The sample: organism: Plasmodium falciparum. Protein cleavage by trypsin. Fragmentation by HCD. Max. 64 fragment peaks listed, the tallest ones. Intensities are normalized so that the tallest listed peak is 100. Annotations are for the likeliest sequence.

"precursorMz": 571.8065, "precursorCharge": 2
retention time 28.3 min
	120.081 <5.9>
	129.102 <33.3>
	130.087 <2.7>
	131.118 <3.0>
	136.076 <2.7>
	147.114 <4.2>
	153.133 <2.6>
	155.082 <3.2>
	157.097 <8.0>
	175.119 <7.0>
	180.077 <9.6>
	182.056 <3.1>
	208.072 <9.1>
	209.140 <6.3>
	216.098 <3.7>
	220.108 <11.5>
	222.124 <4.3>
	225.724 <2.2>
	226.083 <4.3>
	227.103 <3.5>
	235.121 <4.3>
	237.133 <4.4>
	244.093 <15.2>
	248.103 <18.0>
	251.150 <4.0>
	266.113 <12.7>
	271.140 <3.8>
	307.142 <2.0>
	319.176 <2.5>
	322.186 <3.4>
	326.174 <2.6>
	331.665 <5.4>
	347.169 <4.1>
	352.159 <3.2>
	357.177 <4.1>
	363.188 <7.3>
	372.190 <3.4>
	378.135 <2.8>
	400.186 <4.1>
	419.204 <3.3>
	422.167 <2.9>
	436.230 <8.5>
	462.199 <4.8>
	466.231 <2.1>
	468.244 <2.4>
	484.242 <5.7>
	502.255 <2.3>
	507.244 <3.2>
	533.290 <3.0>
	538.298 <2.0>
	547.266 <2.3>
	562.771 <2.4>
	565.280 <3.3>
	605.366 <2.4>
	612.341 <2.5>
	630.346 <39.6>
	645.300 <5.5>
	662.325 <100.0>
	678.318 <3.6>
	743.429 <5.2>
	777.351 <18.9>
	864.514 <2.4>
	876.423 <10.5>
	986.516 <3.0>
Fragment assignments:
  147.11 y1 +K
  363.19 y3 +TD
  533.29 y5 +GL
  630.35 y6 +P
  743.43 y7 +I
  986.52 y9 +NE
  157.10 b2 +GV
  271.14 b3 +N
  400.19 b4 +E
  130.09 y1-NH3
  612.34 y6-H2O
  129.10 a2
  372.19 a4
  357.18 internal-NEI
  484.24 internal-PGLTD
Shortlist:
#1 GVNEIPGLTDK [99%]
Intensity explained: 27%
Cleavages seen: 7 of 10
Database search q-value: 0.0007
Measured neutral mass: 1141.598 Da
Order taken from the database: G1-V2, G7-L8, T9-D10